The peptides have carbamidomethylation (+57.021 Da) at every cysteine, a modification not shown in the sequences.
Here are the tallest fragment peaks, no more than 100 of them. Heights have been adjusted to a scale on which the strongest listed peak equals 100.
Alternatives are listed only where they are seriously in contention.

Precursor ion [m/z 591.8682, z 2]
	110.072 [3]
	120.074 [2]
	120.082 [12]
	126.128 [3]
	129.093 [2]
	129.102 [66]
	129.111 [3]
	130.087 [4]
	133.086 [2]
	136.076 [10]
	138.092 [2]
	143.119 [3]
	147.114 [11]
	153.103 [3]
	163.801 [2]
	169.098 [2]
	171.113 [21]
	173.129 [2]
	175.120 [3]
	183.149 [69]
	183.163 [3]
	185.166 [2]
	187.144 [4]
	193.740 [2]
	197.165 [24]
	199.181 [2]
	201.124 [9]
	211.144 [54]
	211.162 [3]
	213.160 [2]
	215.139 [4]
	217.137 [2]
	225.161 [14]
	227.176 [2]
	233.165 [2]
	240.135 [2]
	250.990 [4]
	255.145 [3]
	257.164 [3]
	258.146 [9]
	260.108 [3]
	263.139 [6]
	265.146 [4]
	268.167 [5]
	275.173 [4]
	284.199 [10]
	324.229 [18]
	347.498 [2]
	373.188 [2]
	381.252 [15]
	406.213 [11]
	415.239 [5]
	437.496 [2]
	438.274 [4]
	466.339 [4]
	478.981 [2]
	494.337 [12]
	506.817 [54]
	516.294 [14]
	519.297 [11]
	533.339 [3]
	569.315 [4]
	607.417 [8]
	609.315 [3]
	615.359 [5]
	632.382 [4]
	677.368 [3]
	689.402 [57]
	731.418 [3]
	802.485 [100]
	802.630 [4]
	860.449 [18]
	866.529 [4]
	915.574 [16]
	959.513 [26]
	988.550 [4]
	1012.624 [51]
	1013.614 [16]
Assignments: {"129.102": "y1-H2O", "130.087": "y1-NH3", "143.119": "a1", "147.114": "y1", "171.113": "b1", "183.149": "internal-PI-CO", "199.181": "internal-II-CO", "211.144": "internal-PI", "227.176": "internal-II", "257.164": "y2-H2O", "258.146": "y2-NH3", "260.108": "internal-MQ", "268.167": "b2", "275.173": "y2", "284.199": "internal-IIG", "324.229": "internal-PII", "373.188": "internal-LMQ", "381.252": "b3", "406.213": "y3", "415.239": "internal-GILM", "466.339": "a4", "494.337": "b4", "506.817": "y9++", "519.297": "y4", "533.339": "b5-H2O", "607.417": "internal-PIIGIL", "615.359": "y5-NH3", "632.382": "y5", "689.402": "y6", "802.485": "y7", "915.574": "y8", "1012.624": "y9"}
Rank 1: [Acetyl]-KPIIGILMQK - 0.99
PTMs: acetylation on the N-terminus
Formula: C55H99N13O13S
Mass error: +1.1 ppm
Backbone bonds with an ion: 9 of 9
Species: Homo sapiens
Observed mass: 1181.722 Da
Residues whose order the peaks leave open: none

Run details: Origin (species): Homo sapiens. The protease here was trypsin. The fragmentation method was HCD.